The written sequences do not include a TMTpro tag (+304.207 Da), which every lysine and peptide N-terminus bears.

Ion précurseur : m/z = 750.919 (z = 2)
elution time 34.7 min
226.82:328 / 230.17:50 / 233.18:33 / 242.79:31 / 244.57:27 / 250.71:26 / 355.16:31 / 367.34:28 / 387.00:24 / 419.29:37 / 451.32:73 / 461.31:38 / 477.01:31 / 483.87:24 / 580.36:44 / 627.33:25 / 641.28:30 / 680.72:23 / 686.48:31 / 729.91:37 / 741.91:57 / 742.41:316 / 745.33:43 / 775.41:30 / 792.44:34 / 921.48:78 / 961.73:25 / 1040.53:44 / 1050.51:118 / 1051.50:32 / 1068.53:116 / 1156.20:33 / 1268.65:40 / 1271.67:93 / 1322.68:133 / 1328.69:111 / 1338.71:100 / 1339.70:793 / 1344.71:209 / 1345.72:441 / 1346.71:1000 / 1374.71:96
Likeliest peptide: RMAEEEK
Probability correct: 0.95
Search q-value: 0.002; Observed mass: 1499.823 Da; Residues whose order the peaks leave open: M2-E4
Interpreted peaks: 451.32 (y1), 461.31 (b1), 580.36 (y2), 741.91 (p-H2O++), 742.41 (p-NH3++), 775.41 (b4-NH3), 792.44 (b4), 921.48 (b5), 1040.53 (y6), 1050.51 (b6)

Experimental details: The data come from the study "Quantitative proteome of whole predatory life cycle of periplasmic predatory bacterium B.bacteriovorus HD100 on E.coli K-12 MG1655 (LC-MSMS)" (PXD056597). The sample was prepared from Bdellovibrio bacteriovorus HD100. Proteolytic enzyme: trypsin. Run on Orbitrap Fusion Lumos.